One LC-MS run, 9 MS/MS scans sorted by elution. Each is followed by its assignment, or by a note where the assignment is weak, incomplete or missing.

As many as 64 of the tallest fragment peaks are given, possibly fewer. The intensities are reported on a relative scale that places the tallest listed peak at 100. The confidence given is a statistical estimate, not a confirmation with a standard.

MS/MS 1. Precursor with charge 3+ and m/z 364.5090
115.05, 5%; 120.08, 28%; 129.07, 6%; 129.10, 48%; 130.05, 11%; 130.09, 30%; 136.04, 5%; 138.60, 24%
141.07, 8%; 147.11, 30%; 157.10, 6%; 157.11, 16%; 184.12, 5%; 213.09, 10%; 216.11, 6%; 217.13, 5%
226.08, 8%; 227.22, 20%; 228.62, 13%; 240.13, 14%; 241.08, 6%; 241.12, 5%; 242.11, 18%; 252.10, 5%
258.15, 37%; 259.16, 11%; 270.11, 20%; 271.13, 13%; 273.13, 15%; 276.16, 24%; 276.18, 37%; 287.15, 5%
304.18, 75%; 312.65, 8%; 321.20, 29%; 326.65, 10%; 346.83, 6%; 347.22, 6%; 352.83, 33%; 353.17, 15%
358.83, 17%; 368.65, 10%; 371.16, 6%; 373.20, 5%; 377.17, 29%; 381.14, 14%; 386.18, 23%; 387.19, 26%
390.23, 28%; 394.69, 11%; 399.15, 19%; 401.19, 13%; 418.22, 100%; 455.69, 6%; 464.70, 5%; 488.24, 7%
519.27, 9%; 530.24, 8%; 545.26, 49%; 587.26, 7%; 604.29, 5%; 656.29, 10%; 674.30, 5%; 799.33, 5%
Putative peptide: RFNEGTEE(-h2o)K
Certainty: 45%
Lower-ranked matches: RFNEGT(-h2o)EEK (25%); RFNEGTE(-h2o)EK (20%)
Annotation, taking the likeliest candidate:
120.08 → F immonium
129.10 → y1-H2O
130.09 → y1-NH3
147.11 → y1
213.09 → int(EE(-h2o)-CO)
240.13 → y2-H2O
241.08 → int(EE(-h2o))
241.12 → y2-NH3
258.15 → y2
273.13 → y5++
276.18 → a2
287.15 → b2-NH3
304.18 → b2
353.17 → b6++
358.83 → parent-NH3+++
387.19 → y3
390.23 → a3
399.15 → int(GTEE(-h2o))
401.19 → b3-NH3
418.22 → b3
464.70 → b8-NH3++
488.24 → y4
530.24 → b4-NH3
545.26 → y5
587.26 → b5-NH3
604.29 → b5
656.29 → y6-H2O
674.30 → y6

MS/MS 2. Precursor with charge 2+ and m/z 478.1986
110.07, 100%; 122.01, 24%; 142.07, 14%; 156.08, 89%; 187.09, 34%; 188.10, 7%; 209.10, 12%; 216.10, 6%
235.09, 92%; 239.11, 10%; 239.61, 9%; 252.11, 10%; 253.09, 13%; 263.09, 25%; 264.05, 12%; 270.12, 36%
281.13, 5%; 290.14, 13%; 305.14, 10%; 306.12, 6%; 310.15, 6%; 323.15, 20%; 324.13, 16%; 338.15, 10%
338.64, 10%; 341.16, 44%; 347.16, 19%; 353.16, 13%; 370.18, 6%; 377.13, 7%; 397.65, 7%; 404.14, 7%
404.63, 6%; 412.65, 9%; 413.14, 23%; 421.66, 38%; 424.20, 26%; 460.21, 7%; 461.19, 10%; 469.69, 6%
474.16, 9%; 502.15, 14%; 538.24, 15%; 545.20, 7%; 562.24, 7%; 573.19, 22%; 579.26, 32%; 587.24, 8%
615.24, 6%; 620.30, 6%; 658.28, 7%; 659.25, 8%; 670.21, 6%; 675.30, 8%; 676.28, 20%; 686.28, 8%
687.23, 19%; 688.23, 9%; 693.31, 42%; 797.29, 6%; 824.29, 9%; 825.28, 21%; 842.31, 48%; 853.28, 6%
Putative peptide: LC[+45.9877]NTHANH
Certainty: 90%
Annotation:
110.07 → H immonium
156.08 → y1
188.10 → int(NT-CO)
209.10 → int(HA)
216.10 → int(NT)
235.09 → a2
239.11 → int(TH)
239.61 → y4++
252.11 → y2-H2O
253.09 → y2-NH3
263.09 → b2
264.05 → int(C[+45.9877]N)
270.12 → y2
281.13 → y5-H2O++
290.14 → y5++
310.15 → int(THA)
323.15 → y3-H2O
324.13 → y3-NH3
338.15 → y6-H2O++
338.64 → y6-NH3++
341.16 → y3
347.16 → y6++
353.16 → int(NTH)
377.13 → b3
412.65 → y7-H2O++
413.14 → y7-NH3++
421.66 → y7++
424.20 → int(NTHA)
460.21 → y4-H2O
461.19 → y4-NH3
469.69 → parent-NH3++
502.15 → int(C[+45.9877]NTH)
562.24 → y5-NH3
579.26 → y5
587.24 → a5
615.24 → b5
658.28 → a6
675.30 → y6-H2O
676.28 → y6-NH3
686.28 → b6
693.31 → y6
824.29 → y7-H2O
825.28 → y7-NH3
842.31 → y7

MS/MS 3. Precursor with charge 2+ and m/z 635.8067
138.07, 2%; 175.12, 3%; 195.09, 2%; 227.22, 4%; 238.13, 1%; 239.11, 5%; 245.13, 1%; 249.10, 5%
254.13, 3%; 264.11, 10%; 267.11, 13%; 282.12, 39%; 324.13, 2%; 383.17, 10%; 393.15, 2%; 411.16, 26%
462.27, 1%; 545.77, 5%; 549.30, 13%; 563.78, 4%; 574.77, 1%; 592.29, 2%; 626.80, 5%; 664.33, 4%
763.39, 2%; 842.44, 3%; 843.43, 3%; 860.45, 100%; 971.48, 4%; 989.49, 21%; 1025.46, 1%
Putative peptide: SGHEPVDSTVSR
Certainty: 75%
Lower-ranked matches: none of these (25%)
Annotation:
175.12 → y1
195.09 → int(GH)
239.11 → int(HE-CO)
245.13 → y2-NH3
249.10 → int(HE-H2O)
254.13 → a3
264.11 → b3-H2O
267.11 → int(HE)
282.12 → b3
324.13 → int(GHE)
383.17 → a4
393.15 → b4-H2O
411.16 → b4
462.27 → y4
549.30 → y5
563.78 → y10++
592.29 → y11++
626.80 → parent-H2O++
664.33 → y6
763.39 → y7
842.44 → y8-H2O
843.43 → y8-NH3
860.45 → y8
971.48 → y9-H2O
989.49 → y9

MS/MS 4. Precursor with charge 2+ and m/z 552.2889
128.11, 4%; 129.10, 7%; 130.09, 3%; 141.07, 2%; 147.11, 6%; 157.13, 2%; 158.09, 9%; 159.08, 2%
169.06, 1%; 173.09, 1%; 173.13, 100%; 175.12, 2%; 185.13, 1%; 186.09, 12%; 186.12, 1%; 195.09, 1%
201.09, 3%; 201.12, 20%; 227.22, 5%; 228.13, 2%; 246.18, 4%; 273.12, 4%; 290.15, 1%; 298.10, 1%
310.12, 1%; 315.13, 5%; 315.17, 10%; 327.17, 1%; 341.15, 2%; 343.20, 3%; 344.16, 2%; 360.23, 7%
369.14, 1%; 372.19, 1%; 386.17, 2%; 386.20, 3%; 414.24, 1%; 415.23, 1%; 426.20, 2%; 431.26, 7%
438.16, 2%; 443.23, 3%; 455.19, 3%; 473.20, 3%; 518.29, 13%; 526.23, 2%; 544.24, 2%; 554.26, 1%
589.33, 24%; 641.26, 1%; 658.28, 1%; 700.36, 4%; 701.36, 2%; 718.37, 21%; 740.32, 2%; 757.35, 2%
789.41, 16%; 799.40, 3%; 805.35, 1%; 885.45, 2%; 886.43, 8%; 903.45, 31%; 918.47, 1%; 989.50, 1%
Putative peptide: SINAEASANVK
Certainty: 99%
Chemical formula: C45H78N14O18
Calculated monoisotopic mass: 1102.5619 Da
Annotation:
129.10 → y1-H2O
130.09 → y1-NH3
141.07 → int(AS-H2O)
147.11 → y1
158.09 → int(NA-CO)
159.08 → int(AS)
173.09 → int(AE-CO)
173.13 → a2
186.09 → int(NA)
201.09 → int(AE)
201.12 → b2
228.13 → int(IN)
246.18 → y2
273.12 → int(SAN)
315.13 → int(NAE)
315.17 → b3
343.20 → y3-NH3
344.16 → int(ASAN)
360.23 → y3
372.19 → int(SANV)
386.17 → int(NAEA)
386.20 → b4
414.24 → y4-NH3
431.26 → y4
443.23 → y9-H2O++
518.29 → y5
589.33 → y6
700.36 → y7-H2O
718.37 → y7
789.41 → y8
885.45 → y9-H2O
886.43 → y9-NH3
903.45 → y9

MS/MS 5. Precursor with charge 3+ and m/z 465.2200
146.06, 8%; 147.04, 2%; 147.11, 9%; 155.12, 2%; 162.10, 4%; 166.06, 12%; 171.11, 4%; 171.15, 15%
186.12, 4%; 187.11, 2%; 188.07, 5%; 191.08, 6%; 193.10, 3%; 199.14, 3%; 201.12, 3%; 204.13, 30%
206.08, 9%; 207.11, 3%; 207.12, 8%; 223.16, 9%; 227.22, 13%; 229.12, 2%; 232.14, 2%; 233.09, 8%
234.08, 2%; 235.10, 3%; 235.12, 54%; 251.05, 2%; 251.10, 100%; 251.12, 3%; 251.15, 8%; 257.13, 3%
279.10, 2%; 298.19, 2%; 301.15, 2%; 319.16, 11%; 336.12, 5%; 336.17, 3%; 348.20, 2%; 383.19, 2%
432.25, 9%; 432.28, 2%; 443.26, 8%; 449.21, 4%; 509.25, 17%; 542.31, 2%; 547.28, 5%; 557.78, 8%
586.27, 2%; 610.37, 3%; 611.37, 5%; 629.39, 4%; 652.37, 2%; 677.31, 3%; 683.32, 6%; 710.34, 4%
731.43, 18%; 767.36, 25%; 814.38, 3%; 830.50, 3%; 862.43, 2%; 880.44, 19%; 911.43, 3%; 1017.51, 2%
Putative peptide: DYPHIGYDLDGK picked at isotope +1
Certainty: 99%
Chemical formula: C63H89N15O21
Calculated monoisotopic mass: 1391.6357 Da
Annotation:
147.11 → y1
171.11 → int(IG)
186.12 → y2-H2O
187.11 → y2-NH3
201.12 → int(DL-CO)
204.13 → y2
207.12 → int(PH-CO)
223.16 → int(HI-CO)
229.12 → int(DL)
235.12 → int(PH)
251.10 → a2
251.15 → int(HI)
279.10 → b2
301.15 → y3-H2O
319.16 → y3
336.12 → int(GYD)
348.20 → int(PHI)
432.25 → y4
449.21 → int(IGYD)
509.25 → y9++
547.28 → y5
557.78 → y10++
683.32 → b6
710.34 → y6
767.36 → y7
862.43 → y8-H2O
880.44 → y8
1017.51 → y9

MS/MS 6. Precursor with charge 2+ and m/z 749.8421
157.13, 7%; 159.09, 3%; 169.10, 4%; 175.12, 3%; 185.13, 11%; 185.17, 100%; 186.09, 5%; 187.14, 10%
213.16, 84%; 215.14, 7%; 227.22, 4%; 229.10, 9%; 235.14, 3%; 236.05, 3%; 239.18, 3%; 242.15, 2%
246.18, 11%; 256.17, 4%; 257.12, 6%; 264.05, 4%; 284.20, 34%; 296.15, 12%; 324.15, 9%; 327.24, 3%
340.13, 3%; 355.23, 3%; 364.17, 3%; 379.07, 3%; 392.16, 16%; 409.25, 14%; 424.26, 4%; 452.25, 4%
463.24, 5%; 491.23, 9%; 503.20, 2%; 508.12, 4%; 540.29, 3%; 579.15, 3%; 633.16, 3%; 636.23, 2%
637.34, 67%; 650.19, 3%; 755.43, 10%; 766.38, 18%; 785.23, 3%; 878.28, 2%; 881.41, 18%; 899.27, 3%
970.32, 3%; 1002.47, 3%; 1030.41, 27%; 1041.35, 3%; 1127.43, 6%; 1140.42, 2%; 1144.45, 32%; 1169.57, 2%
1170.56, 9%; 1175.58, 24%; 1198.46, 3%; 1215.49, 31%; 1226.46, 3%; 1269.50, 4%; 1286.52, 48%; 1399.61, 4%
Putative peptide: VLAANC[+45.9877]DEPMYVK
Certainty: 90%
Annotation:
157.13 → int(LA-CO)
185.13 → int(LA)
185.17 → a2
186.09 → int(AN)
213.16 → b2
229.10 → int(PM)
236.05 → int(NC[+45.9877]-CO)
246.18 → y2
256.17 → int(LAA)
257.12 → int(AAN)
264.05 → int(NC[+45.9877])
284.20 → b3
327.24 → a4
355.23 → b4
379.07 → int(NC[+45.9877]D)
392.16 → int(PMY)
409.25 → y3
452.25 → b5-NH3
491.23 → int(PMYV)
508.12 → int(NC[+45.9877]DE)
540.29 → y4
637.34 → y5
766.38 → y6
881.41 → y7
1030.41 → y8
1127.43 → y9-NH3
1144.45 → y9
1198.46 → y10-NH3
1215.49 → y10
1269.50 → y11-NH3
1286.52 → y11
1399.61 → y12

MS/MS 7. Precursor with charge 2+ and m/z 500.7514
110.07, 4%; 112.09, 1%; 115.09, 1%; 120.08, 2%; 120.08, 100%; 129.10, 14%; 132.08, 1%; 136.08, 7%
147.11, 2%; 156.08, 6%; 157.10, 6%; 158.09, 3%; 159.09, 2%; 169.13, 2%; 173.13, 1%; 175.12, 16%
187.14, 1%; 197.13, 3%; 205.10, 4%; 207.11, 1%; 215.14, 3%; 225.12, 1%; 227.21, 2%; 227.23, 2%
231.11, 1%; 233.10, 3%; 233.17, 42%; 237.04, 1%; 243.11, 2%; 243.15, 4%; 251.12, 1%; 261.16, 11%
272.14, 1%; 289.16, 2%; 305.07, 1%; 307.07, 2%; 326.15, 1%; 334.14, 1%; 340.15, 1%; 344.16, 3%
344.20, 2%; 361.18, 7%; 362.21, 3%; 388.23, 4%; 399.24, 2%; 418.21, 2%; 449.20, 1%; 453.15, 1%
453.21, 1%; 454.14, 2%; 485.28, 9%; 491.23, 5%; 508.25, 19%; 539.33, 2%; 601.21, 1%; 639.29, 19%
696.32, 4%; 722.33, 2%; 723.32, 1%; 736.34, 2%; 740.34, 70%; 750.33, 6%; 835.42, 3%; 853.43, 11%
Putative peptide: FLTMFGER
Certainty: 99%
Chemical formula: C46H69N11O12S
Calculated monoisotopic mass: 999.4848 Da
Annotation:
112.09 → R-NH3 immonium
120.08 → F immonium
158.09 → y1-NH3
175.12 → y1
187.14 → int(LT-CO)
197.13 → int(LT-H2O)
205.10 → int(TM-CO)
215.14 → int(LT)
233.10 → int(TM)
233.17 → a2
261.16 → b2
334.14 → int(FGE)
344.16 → y3-NH3
344.20 → b3-H2O
361.18 → y3
362.21 → b3
418.21 → y7-H2O++
491.23 → y4-NH3
508.25 → y4
639.29 → y5
722.33 → y6-H2O
723.32 → y6-NH3
740.34 → y6
835.42 → y7-H2O
853.43 → y7

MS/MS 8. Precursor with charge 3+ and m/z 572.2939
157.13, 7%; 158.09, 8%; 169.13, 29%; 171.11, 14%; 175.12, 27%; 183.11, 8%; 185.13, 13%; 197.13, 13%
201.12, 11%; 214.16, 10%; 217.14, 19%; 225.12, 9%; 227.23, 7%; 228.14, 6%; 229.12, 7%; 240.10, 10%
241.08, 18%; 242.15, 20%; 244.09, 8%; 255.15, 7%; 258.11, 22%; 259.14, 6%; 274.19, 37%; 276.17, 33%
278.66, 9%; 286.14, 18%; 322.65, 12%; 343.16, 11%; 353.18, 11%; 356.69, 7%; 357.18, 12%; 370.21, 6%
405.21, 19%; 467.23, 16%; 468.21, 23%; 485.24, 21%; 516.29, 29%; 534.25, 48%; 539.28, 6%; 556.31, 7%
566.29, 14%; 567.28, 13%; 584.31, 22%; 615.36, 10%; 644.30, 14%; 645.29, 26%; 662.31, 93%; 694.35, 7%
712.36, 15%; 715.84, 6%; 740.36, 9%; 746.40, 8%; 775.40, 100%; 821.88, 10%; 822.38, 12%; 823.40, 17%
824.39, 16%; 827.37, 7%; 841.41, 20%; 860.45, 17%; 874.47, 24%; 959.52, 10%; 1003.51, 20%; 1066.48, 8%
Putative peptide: QLQDVQEVLQEETR
Certainty: 99%
Chemical formula: C71H119N21O28
Calculated monoisotopic mass: 1713.8533 Da
Annotation:
158.09 → y1-NH3
175.12 → y1
201.12 → int(EV-CO)
214.16 → a2
225.12 → b2-NH3
228.14 → int(VQ)
229.12 → int(EV)
240.10 → int(QE-H2O)
242.15 → b2
244.09 → int(QD)
258.11 → int(QE)
259.14 → y2-NH3
276.17 → y2
322.65 → y5-H2O++
343.16 → int(QDV)
353.18 → b3-NH3
357.18 → int(LQD)
370.21 → b3
405.21 → y3
467.23 → b4-H2O
468.21 → b4-NH3
485.24 → b4
534.25 → y4
556.31 → a5
567.28 → b5-NH3
584.31 → b5
644.30 → y5-H2O
645.29 → y5-NH3
662.31 → y5
694.35 → b6-H2O
712.36 → b6
775.40 → y6
823.40 → b7-H2O
824.39 → b7-NH3
841.41 → b7
874.47 → y7
1003.51 → y8

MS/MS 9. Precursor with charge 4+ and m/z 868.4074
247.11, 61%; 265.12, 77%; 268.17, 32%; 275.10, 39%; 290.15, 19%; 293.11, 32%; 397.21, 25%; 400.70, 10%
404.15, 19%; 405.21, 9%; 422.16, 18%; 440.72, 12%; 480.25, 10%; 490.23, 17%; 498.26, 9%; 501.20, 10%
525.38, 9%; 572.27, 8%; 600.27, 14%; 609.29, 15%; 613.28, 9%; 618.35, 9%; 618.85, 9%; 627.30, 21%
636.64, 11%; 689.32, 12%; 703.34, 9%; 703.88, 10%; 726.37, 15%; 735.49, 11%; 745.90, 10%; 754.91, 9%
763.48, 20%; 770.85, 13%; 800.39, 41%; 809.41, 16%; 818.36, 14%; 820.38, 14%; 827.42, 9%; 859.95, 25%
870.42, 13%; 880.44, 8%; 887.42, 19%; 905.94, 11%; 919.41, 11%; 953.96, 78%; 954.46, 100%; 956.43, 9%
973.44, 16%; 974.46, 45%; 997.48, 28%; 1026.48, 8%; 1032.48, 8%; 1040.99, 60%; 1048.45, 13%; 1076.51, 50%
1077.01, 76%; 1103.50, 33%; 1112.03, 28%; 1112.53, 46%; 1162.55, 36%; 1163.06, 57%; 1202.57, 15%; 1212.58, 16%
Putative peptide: no reliable match

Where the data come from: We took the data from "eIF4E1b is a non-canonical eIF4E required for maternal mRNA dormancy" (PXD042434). Taxonomy: Danio rerio. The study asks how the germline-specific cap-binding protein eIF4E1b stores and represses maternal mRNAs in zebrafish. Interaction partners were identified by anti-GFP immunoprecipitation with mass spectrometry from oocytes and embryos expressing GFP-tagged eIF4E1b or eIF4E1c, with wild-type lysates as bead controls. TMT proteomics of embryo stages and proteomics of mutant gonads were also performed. Digest: trypsin. Peptides were fragmented with HCD.